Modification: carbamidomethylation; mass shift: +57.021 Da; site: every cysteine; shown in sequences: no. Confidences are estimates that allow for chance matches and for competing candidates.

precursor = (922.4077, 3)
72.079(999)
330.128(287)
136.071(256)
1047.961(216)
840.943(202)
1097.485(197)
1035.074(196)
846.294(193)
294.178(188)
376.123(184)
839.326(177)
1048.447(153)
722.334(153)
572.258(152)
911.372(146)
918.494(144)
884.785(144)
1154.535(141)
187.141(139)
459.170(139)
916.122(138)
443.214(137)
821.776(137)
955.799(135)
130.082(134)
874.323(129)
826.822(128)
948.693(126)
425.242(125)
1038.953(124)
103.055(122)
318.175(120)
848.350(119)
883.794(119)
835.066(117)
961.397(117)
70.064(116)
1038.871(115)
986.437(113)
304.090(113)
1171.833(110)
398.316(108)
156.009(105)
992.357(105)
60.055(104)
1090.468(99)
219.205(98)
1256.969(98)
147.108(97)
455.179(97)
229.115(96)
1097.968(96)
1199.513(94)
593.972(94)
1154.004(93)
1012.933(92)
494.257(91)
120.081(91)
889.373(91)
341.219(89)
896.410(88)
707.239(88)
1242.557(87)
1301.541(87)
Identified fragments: {"294.178": "y2", "1199.513": "y9", "1047.961": "y17++", "1097.485": "y18++", "1154.004": "y19++", "330.128": "b3", "459.170": "b4", "572.258": "b5", "1038.953": "y17-H2O++", "70.064": "Imm-P", "72.079": "Imm-V", "120.081": "Imm-F"}
Call: DDVELVAVNDPFITTDYMTYMFK with a calcium ion in place of two protons (+37.947 Da); the site is not settled
Probability correct: 0.40
Not ruled out: none found
Observed mass: 2764.201 Da

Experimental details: The analysed material came from Morus alba. Recorded for this sample: material: suspension culture cells; extract: total protein, phenol extraction, tryptic digest; treatment: control (unelicited); time: 72 h. enzyme=trypsin. Fragment spectra were generated by CID and measured on 6550 iFunnel Q-TOF LC/MS.